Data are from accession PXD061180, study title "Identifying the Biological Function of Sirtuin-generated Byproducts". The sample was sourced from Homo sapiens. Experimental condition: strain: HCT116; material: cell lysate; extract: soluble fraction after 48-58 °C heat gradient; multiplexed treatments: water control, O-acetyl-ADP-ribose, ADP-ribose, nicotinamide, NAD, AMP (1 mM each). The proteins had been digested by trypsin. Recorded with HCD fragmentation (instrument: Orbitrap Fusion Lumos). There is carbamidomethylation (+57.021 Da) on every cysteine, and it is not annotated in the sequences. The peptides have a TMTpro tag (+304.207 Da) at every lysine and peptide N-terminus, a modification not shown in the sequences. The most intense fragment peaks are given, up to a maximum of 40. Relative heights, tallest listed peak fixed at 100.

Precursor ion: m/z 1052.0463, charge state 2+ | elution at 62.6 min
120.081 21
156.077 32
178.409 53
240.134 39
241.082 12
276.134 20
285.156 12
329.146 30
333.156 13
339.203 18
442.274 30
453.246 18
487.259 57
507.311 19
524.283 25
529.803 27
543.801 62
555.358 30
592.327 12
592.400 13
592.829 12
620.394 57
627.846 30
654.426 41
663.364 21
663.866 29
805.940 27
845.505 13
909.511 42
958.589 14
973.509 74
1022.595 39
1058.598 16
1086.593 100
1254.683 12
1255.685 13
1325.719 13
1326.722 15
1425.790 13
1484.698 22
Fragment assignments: b1 442.274; b2 555.358; b3 654.426; b6 973.509; b7 1086.593; b8(2+) 592.327; b9 1254.683; b9(2+) 627.846; b10 1325.719; b10(2+) 663.364; y3-H2O 329.146; b6-CH4SO 909.511; b7-CH4SO 1022.595; a7 1058.598; int. PAA 240.134; int. AVN 285.156; int. NAF 333.156; int. PAAV 339.203; int. PAAVN 453.246; int. PAAVNA 524.283; Imm-F 120.081; b8(2+) M+1 592.829; b10(2+) M+1 663.866; b9 M+1 1255.685; b10 M+1 1326.722
Best candidate: HLVM[+15.9949]GDIPAAVNAFQEA, probability 99%
Molecular formula: C87[13C]7H148N22[15N]2O28S
Calculated monoisotopic mass: 2102.0791 Da
Explained intensity: 62%
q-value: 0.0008
Protein match: Nuclear autoantigenic sperm protein (NASP, P49321)
Location: 53-69
Taxon: Homo sapiens
Neutral mass: 2102.078 Da
Stretches of unproven order: M4-D6, V11-A17